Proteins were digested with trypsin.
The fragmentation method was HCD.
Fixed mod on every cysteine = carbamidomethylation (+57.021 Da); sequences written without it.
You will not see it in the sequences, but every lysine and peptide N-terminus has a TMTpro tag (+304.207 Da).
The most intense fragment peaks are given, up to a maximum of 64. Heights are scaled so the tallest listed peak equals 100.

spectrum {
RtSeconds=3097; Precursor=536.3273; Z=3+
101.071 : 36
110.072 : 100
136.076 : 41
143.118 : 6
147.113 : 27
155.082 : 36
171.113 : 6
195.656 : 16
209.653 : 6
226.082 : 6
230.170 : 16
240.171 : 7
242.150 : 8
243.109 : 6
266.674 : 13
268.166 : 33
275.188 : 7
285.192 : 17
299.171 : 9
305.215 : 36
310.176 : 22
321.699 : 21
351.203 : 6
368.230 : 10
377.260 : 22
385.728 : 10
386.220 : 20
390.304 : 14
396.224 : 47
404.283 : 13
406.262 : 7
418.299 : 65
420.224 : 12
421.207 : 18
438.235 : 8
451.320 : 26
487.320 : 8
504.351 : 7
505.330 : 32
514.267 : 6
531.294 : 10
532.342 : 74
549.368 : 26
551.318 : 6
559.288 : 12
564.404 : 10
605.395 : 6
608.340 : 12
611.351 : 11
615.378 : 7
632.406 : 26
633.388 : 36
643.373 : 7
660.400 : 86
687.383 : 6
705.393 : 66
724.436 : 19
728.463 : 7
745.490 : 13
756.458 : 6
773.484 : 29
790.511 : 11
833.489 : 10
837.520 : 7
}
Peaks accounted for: 451.320 = y1 +K | 564.404 = y2 +L | 724.436 = y3 +C | 837.520 = y4 +L | 404.283 = b1 +V | 505.330 = b2 +T | 633.388 = b3 +Q | 385.728 = b4^2 +H | 487.320 = b2-H2O | 615.378 = b3-H2O | 605.395 = a3 | 101.071 = Imm-Q | 110.072 = Imm-H | 305.215 = tag ion
Possible peptides:
- VTQHLCLK	0.99
Molecular formula: C59[13C]14H125N15[15N]4O18S | Monoisotopic mass: 1605.9522 Da | Backbone bonds with an ion: 7 of 7 | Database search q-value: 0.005 | Protein: Protein mono-ADP-ribosyltransferase PARP14 (PARP14, Q460N5) | Position in protein: 504-511 | Protein's organism: Homo sapiens | Neutral mass: 1605.960 Da